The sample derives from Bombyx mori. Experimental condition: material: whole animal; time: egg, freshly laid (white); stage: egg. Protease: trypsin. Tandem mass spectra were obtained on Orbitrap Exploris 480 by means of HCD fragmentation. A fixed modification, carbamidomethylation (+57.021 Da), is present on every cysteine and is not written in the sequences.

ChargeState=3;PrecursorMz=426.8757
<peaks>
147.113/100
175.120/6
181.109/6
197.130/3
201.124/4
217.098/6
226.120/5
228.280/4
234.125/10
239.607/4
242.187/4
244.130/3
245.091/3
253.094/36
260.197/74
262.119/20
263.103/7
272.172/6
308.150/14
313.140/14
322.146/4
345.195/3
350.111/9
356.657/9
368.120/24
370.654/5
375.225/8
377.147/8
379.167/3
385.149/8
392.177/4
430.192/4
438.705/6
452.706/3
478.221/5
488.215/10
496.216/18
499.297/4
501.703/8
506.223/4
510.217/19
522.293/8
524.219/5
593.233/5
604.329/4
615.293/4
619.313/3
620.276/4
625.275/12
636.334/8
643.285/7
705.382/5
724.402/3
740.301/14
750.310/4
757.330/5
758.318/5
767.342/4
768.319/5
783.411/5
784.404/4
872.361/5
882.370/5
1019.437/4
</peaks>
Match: HDDKFNFDIK
Confidence: 0.99
Molecular formula: C58H83N15O18; Theoretical neutral mass: 1277.6041 Da; Explained intensity: 73%; Backbone bonds with an ion: 8 of 9; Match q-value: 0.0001; Order not shown by the fragments: H1-D2
Fragment annotation: y1 +K 147.11, y2 +I 260.20, y3 +D 375.23, y4 +F 522.29, y5 +N 636.33, y6 +F 783.41, b2 +HD 253.09, b3 +D 368.12, b4 +K 496.22, b5 +F 643.29, b5++ 322.15, b6 +N 757.33, b6++ 379.17, b7++ +F 452.71, b8++ +D 510.22, y2-H2O 242.19, y5-NH3 619.31, b3-H2O 350.11, b4-H2O++ 239.61, b5-H2O 625.28, b5-H2O++ 313.14, b6-NH3 740.30, b6-NH3++ 370.65, b8-NH3++ 501.70, a5 615.29, internal-FN-CO 234.13, internal-DK 244.13, internal-FN 262.12, internal-FD 263.10, internal-NFD 377.15, internal-DDKF 506.22, internal-FNFD 524.22